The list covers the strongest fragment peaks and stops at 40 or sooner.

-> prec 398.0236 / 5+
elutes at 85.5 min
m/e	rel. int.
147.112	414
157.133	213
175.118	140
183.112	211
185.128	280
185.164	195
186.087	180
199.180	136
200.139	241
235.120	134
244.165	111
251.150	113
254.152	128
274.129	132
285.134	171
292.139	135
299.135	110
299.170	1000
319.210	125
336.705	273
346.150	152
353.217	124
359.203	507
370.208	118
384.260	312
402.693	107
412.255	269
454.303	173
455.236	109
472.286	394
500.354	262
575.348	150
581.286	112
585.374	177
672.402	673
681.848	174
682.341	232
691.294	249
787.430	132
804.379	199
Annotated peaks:
147.112: y1
575.348: y5
672.402: y6
336.705: y6 2+
787.430: y7
681.848: y12 2+
185.128: b2
299.170: b3
412.255: b4
157.133: a2
384.260: a4
292.139: int GPH
299.135: int PSN
Candidate: LANLVIGPHFHDPSNVKK
Reliability: 90%
Modifications: none | Formula: C91H144N26O24 | Cleavages seen: 8 of 17 | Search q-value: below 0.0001 | Source protein: tRNA acetyltransferase TAN1 (TAN1, P53072) | Protein's organism: Saccharomyces cerevisiae | Residues the ladder does not order: L1-A2, V5-I6, G7-H11, S14-K17

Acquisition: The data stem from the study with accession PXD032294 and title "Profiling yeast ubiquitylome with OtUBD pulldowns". Organism: Saccharomyces cerevisiae. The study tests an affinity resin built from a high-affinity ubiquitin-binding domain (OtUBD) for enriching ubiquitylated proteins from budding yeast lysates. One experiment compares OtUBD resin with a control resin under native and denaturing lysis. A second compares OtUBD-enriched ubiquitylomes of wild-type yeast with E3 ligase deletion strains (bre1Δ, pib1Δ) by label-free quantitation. Sample conditions: material: whole cell lysate, affinity pulldown eluate; medium: YPD; time: mid-exponential phase. Digestion enzyme: trypsin. Measured on Q Exactive.